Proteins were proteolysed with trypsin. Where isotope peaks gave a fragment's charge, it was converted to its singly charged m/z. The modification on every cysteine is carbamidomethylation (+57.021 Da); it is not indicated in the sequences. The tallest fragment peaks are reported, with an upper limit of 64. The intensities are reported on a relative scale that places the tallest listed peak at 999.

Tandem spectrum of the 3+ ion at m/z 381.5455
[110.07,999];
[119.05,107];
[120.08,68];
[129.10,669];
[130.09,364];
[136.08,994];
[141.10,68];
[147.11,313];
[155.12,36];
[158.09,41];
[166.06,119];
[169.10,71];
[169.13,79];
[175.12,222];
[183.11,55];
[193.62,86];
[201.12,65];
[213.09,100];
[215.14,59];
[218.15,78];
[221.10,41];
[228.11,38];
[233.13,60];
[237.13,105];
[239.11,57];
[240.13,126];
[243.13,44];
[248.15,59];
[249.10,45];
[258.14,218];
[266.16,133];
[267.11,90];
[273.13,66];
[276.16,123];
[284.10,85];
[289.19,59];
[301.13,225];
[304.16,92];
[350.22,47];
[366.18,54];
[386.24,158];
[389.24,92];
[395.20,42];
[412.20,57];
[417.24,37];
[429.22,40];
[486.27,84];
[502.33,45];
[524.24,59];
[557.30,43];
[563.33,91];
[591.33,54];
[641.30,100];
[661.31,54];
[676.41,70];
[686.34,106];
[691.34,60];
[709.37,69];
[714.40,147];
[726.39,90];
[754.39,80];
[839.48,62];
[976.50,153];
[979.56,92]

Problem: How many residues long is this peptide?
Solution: 9 residues long.

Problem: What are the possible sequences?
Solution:
* YHKPDIIEK, very strong

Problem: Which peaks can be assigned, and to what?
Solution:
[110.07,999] immonium H;
[119.05,107] none;
[120.08,68] none;
[129.10,669] y1-H2O;
[130.09,364] y1-NH3;
[136.08,994] immonium Y;
[141.10,68] none;
[147.11,313] y1;
[155.12,36] none;
[158.09,41] none;
[166.06,119] none;
[169.10,71] none;
[169.13,79] none;
[175.12,222] none;
[183.11,55] none;
[193.62,86] none;
[201.12,65] none;
[213.09,100] internal-PD;
[215.14,59] internal-IE-CO;
[218.15,78] none;
[221.10,41] none;
[228.11,38] none;
[233.13,60] none;
[237.13,105] none;
[239.11,57] none;
[240.13,126] none;
[243.13,44] internal-IE;
[248.15,59] none;
[249.10,45] none;
[258.14,218] y2-H2O;
[266.16,133] internal-HK;
[267.11,90] none;
[273.13,66] a2;
[276.16,123] y2;
[284.10,85] none;
[289.19,59] none;
[301.13,225] b2;
[304.16,92] none;
[350.22,47] none;
[366.18,54] none;
[386.24,158] none;
[389.24,92] y3;
[395.20,42] none;
[412.20,57] b3-NH3;
[417.24,37] none;
[429.22,40] b3;
[486.27,84] none;
[502.33,45] y4;
[524.24,59] none;
[557.30,43] none;
[563.33,91] none;
[591.33,54] none;
[641.30,100] b5;
[661.31,54] none;
[676.41,70] none;
[686.34,106] none;
[691.34,60] none;
[709.37,69] none;
[714.40,147] y6;
[726.39,90] a6;
[754.39,80] b6;
[839.48,62] none;
[976.50,153] none;
[979.56,92] y8

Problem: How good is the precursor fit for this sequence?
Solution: Computed m/z 381.5450, giving +1.3 ppm error.